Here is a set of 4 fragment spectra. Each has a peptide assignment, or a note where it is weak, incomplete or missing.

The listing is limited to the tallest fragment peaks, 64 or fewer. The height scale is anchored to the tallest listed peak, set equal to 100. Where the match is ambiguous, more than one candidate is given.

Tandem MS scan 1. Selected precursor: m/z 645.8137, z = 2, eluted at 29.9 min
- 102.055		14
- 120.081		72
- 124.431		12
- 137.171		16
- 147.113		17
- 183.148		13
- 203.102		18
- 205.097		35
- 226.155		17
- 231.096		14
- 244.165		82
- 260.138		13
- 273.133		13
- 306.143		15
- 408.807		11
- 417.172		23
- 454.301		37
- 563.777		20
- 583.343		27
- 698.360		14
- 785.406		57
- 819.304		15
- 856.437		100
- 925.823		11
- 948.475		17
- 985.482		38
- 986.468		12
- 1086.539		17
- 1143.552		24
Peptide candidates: {"FGTEASDEPLPK": "99%"}
Modified residues: none
Share of listed intensity explained: 82%
Taxon: Eubacterium maltosivorans
Precursor neutral mass: 1289.613 Da
Fragment assignments: 102.055 Imm-E, 120.081 Imm-F, 147.113 y(1), 203.102 int TE-CO, 205.097 b(2), 226.155 y(2)-H2O, 231.096 int TE, 244.165 y(2), 306.143 b(3), 417.172 b(4)-H2O, 454.301 y(4), 583.343 y(5), 698.360 y(6), 785.406 y(7), 819.304 b(8)-H2O, 856.437 y(8), 985.482 y(9), 1086.539 y(10), 1143.552 y(11)

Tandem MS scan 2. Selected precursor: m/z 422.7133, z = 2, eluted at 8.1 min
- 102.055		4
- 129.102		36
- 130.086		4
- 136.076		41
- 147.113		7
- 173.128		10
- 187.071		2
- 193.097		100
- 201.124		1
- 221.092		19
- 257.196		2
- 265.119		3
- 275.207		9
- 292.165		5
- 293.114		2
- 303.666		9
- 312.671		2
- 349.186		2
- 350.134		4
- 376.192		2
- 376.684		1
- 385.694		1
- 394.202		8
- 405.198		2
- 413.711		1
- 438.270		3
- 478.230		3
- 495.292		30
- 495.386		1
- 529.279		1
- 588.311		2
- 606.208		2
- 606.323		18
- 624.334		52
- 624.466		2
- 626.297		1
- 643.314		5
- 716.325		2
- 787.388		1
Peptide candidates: {"GYEGYKK": "99%"}
Modified residues: none
Share of listed intensity explained: 91%
Taxon: Eubacterium maltosivorans
Precursor neutral mass: 843.412 Da
Fragment assignments: 102.055 Imm-E, 129.102 y(1)-H2O, 130.086 y(1)-NH3, 136.076 Imm-Y, 147.113 y(1), 187.071 int EG, 193.097 a(2), 221.092 b(2), 257.196 y(2)-H2O, 265.119 int YE-CO, 275.207 y(2), 292.165 int YK, 293.114 int YE, 303.666 y(5)-H2O++, 312.671 y(5)++, 349.186 int GYK, 350.134 b(3), 394.202 y(6)++, 413.711 precursor-H2O++, 438.270 y(3), 478.230 int EGYK, 495.292 y(4), 606.323 y(5)-H2O, 624.334 y(5)

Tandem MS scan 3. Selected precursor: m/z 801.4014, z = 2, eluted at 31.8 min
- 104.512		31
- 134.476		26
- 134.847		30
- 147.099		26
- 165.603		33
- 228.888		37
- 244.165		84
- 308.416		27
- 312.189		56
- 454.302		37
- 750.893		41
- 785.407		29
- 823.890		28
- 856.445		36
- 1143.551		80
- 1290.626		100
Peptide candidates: {"TPIFGTEASDEPLPK": "90%"}
Modified residues: none
Share of listed intensity explained: 66%
Taxon: Eubacterium maltosivorans
Precursor neutral mass: 1600.788 Da
Fragment assignments: 244.165 y(2), 312.189 b(3), 454.302 y(4), 750.893 y(14)++, 785.407 y(7), 856.445 y(8), 1143.551 y(11), 1290.626 y(12)

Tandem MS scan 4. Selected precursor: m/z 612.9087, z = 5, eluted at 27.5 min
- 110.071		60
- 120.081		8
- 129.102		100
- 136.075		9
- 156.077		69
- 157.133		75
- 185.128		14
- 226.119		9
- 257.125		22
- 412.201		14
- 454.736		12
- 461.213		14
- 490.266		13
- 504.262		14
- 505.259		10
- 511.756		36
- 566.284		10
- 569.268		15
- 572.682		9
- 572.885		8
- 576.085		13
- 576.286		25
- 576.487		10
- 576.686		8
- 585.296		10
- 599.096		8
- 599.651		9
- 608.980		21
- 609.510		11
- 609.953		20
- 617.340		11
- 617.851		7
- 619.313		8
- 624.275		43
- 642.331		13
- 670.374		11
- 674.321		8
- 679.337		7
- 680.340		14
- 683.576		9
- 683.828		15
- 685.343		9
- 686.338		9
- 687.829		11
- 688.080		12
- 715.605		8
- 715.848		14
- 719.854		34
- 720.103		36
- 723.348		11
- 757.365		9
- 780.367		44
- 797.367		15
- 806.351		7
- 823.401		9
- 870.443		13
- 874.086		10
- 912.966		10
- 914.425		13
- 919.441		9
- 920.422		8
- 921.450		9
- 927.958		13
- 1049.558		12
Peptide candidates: {"AIKELDEAHILPHGGDQVN(deam)NKGVYGFTH": "70%", "AIKELDEAHILPHGGDQVNN(deam)KGVYGFTH": "30%"}
Taxon: Eubacterium maltosivorans
Precursor neutral mass: 3059.507 Da
Fragment assignments, assuming the first: 110.071 Imm-H, 120.081 Imm-F, 136.075 Imm-Y, 156.077 y(1), 157.133 a(2), 185.128 b(2), 257.125 y(2), 454.736 y(8)++, 461.213 y(4), 504.262 b(9)++, 511.756 y(9)++, 569.268 y(10)++, 576.085 y(26)^5, 576.286 y(26)^5 isotope, 576.487 y(26)^5 2nd isotope, 576.686 y(26)^5 3rd isotope, 608.980 b(17)+++, 609.510 precursor-NH3^5, 609.953 y(17)+++, 617.340 b(11)++, 624.275 y(5), 670.374 b(6), 674.321 y(12)-NH3++, 680.340 b(19)+++, 685.343 y(19)+++, 723.348 y(6), 780.367 y(7), 797.367 y(15)++, 912.966 b(17)++, 914.425 y(17)++

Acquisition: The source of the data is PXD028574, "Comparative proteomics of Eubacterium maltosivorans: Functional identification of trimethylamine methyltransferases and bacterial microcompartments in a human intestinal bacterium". In terms of species, the sample is from Eubacterium maltosivorans. Peptides were produced with trypsin as the protease. Tandem mass spectra were obtained on Orbitrap Exploris 480 by means of HCD fragmentation.